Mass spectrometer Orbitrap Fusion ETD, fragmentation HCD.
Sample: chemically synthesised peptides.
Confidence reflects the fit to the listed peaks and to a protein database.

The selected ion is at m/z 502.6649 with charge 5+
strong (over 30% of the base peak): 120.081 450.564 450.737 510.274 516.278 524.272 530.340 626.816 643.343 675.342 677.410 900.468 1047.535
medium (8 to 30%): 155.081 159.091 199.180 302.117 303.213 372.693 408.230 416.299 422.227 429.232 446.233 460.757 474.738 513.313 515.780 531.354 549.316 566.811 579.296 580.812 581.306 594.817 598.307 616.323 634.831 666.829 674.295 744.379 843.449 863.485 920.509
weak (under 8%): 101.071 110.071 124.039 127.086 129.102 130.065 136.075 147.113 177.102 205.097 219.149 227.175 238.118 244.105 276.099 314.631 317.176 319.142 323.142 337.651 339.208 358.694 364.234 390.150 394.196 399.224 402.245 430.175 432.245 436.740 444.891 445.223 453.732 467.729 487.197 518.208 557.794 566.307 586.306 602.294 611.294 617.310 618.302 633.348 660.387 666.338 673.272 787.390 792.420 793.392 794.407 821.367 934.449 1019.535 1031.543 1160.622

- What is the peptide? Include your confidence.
  LIHHDQVGFIPGM(ox)QGWFNIRK (near certain)

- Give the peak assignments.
  147.113,y1
303.213,y2
416.299,y3
530.340,y4
677.410,y5
339.208,y5²⁺
863.485,y6
432.245,y6²⁺
920.509,y7
460.757,y7²⁺
598.307,y9²⁺
626.816,y10²⁺
675.342,y11²⁺
450.564,y11³⁺
227.175,b2
364.234,b3
616.323,b5
744.379,b6
372.693,b6²⁺
843.449,b7
422.227,b7²⁺
900.468,b8
450.737,b8²⁺
1047.535,b9
524.272,b9²⁺
1160.622,b10
580.812,b10²⁺
129.102,y1-H2O
513.313,y4-NH3
660.387,y5-NH3
1031.543,y8-NH3
516.278,y8-NH3²⁺
566.307,y9-CH4SO²⁺
594.817,y10-CH4SO²⁺
618.302,y10-NH3²⁺
643.343,y11-CH4SO²⁺
666.829,y11-NH3²⁺
199.180,a2
1019.535,a9
127.086,int PG-CO
155.081,int PG
177.102,int GF-CO
205.097,int GF
244.105,int GW
276.099,int M(ox)Q
302.117,int PGM(ox)
390.150,int HHD
430.175,int PGM(ox)Q
487.197,int PGM(ox)QG
518.208,int HHDQ
673.272,int PGM(ox)QGW
101.071,imm(Q)
110.071,imm(H)
120.081,imm(F)
159.091,imm(W)
566.811,y9-CH4SO²⁺ iso1
581.306,b10²⁺ iso1